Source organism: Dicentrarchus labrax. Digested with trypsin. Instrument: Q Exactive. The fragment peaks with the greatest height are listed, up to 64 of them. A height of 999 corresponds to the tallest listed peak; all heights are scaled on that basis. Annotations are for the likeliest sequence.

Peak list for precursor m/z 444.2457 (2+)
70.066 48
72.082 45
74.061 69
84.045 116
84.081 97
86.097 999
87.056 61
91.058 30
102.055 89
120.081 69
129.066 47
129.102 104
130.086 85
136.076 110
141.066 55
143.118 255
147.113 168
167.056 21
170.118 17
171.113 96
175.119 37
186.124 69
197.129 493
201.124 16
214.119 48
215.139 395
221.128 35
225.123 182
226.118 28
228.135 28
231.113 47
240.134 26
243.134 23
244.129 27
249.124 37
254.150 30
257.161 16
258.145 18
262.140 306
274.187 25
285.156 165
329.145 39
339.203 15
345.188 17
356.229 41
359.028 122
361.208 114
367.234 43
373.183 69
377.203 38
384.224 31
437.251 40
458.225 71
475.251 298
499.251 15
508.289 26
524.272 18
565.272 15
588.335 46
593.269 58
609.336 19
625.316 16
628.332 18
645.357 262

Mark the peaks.
y1 +K = 147.113; y2 +D = 262.140; y3 +V = 361.208; y4 +N = 475.251; y5 +L = 588.335; y6 +G = 645.357; b2 +EL = 243.134; y1-18 = 129.102; y1-17 = 130.086; y2-18 = 244.129; y4-17 = 458.225; y6-17 = 628.332; b2-18 = 225.123; a1 = 102.055; a2 = 215.139; internal LG-28 = 143.118; internal LG = 171.113; internal NV-28 = 186.124; internal NV = 214.119; internal LN = 228.135; internal GLN = 285.156; internal NVD = 329.145; internal GLNV = 384.224; imm(V) = 72.082; imm(E-18) = 84.045; imm(K-17) = 84.081; imm(L/I) = 86.097; imm(N) = 87.056

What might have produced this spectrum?
* ELGLNVDK (prob. 0.99)

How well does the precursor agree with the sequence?
The computed m/z is 444.2453; the error is therefore +1.0 ppm.

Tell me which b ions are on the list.
b2.